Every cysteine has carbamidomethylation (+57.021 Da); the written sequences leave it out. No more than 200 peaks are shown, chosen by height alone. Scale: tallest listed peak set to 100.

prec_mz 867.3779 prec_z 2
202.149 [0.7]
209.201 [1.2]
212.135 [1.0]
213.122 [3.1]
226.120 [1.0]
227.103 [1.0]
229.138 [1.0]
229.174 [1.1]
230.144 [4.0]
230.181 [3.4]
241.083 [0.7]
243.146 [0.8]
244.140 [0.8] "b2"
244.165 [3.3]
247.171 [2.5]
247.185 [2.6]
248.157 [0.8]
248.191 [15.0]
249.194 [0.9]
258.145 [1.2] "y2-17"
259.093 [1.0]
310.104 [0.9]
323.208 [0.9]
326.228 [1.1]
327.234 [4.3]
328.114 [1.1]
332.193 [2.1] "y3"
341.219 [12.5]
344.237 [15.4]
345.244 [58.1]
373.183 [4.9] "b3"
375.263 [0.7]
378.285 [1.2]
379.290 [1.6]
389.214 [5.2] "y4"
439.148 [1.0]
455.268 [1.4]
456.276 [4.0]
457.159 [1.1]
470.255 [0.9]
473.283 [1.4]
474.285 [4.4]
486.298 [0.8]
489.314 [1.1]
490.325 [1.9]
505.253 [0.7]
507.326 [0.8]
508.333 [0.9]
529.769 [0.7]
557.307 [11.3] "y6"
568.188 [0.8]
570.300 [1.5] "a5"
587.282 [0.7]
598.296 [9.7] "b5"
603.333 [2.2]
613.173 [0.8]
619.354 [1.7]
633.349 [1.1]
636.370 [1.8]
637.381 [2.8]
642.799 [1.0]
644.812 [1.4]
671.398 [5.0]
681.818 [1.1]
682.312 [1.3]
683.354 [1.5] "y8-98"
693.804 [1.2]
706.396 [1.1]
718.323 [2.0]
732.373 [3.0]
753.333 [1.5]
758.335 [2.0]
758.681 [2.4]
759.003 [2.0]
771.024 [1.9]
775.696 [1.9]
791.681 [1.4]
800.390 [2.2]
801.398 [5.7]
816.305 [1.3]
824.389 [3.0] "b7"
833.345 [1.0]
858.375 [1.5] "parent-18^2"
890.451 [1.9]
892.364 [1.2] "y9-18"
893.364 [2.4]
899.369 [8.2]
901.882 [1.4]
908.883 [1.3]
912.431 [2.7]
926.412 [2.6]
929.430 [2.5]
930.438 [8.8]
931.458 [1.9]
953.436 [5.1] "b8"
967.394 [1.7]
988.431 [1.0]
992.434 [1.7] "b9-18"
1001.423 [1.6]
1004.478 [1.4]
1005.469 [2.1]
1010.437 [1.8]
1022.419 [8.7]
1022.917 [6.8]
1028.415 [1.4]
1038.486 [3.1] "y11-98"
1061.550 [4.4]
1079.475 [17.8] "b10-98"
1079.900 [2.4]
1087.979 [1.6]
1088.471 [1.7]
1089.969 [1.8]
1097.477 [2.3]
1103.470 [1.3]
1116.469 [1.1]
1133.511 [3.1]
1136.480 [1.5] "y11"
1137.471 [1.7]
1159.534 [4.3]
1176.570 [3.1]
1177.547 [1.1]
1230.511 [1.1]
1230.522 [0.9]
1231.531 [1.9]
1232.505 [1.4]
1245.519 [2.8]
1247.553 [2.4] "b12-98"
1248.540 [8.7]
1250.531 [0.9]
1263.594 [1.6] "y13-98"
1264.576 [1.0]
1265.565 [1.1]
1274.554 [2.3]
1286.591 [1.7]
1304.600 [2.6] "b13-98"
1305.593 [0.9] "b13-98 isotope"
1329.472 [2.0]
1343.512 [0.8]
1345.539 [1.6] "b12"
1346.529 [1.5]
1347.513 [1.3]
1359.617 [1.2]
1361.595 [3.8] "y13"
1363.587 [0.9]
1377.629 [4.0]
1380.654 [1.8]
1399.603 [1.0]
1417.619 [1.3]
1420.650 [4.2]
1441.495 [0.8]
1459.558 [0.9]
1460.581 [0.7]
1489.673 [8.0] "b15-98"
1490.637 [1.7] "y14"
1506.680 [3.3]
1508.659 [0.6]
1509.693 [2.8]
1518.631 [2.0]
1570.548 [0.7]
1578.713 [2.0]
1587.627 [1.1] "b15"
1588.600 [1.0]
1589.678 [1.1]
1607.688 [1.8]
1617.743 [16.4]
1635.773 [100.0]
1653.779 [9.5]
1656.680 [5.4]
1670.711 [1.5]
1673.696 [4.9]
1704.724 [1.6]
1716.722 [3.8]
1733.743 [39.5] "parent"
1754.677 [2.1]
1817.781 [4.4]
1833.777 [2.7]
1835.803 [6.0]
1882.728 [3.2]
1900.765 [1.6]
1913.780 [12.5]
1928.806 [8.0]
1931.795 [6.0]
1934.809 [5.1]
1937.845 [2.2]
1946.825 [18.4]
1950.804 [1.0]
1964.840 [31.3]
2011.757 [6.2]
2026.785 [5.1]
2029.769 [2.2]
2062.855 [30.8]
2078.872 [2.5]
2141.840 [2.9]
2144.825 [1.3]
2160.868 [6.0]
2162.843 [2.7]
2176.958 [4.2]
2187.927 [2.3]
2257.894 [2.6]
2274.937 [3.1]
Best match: RSEPQPEEGS(ph)PAGGQK, 0.90
Elemental formula: C67H109N22O30P; Intensity explained: 17%; Bond coverage: 9 of 15; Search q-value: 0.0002; Protein match: DNA (cytosine-5)-methyltransferase 3A (DNMT3A, Q9Y6K1); Residues: 96-111; Organism: Homo sapiens

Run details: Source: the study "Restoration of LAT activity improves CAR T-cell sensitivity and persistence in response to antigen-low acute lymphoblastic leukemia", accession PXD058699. Sample: Homo sapiens. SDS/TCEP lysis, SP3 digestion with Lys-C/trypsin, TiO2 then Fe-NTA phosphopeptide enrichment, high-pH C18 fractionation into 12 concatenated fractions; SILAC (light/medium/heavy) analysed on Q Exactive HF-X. Digestion enzyme: trypsin. The spectra were recorded on Q Exactive HF-X. Peaks come from MaxQuant's processed lists, in which most multiply charged fragments are given as 1+.